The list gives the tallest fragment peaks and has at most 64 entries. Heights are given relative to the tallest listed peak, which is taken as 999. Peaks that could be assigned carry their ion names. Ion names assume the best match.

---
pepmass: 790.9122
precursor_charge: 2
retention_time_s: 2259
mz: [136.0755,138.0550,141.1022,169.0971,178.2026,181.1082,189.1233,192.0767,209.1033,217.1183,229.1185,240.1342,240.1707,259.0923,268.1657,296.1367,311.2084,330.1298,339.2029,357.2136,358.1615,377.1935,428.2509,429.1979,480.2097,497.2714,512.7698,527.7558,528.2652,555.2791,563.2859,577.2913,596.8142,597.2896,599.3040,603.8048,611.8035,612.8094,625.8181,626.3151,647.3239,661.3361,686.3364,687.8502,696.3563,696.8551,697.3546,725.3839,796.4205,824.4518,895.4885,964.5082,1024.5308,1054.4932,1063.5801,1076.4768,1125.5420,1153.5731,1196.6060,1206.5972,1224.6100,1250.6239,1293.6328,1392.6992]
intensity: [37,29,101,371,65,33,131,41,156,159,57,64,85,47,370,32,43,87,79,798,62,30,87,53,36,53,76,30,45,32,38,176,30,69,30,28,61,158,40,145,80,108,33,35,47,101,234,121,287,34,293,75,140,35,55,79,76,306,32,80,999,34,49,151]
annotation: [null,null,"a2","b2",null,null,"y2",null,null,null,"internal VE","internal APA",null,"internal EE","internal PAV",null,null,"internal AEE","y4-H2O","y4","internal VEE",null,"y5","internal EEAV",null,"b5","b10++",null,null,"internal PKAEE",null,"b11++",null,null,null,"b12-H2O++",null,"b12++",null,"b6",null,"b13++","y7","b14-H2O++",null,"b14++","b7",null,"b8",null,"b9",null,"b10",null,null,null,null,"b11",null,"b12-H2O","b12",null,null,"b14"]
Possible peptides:
- APKAEEAVVEEAPAVA (almost certain)
Mods: none
Formula: C69H113N17O25
Calculated mass: 1579.8094 Da
Cleavages seen: 11 of 15
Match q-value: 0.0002
Observed mass: 1579.810 Da
Stretches of unproven order: A1-P2, K3-E5, V15-A16

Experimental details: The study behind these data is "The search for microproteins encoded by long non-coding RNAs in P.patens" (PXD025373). Sample source (organism): Physcomitrium patens. Sample details: material: gametophore; extract: endogenous peptides. Which protease was used? None; the peptides were measured undigested. Spectra were acquired by HCD fragmentation; the instrument was Q Exactive HF.